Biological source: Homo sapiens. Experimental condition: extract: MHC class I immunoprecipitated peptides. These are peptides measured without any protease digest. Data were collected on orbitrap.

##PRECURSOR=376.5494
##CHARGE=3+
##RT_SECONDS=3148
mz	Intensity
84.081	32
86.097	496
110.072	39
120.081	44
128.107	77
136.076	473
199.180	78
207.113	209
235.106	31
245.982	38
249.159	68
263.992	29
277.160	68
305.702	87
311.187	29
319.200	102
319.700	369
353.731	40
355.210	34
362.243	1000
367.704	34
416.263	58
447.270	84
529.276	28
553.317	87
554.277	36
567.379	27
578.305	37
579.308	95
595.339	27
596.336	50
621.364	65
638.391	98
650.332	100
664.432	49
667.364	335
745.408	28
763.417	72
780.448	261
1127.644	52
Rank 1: AYLLNHQRI
Est. probability: 99%
Modifications: none
Bond coverage: 5 of 8
Species: Homo sapiens
Identified fragments:
m/z 86.097: imm L/I
m/z 136.076: imm Y
m/z 667.364: y5
m/z 780.448: y6
m/z 207.113: a2
m/z 650.332: y5-NH3
m/z 553.317: y4
m/z 447.270: y7²⁺
m/z 763.417: y6-NH3
m/z 277.160: y4²⁺
m/z 416.263: y3
m/z 110.072: imm H
m/z 235.106: b2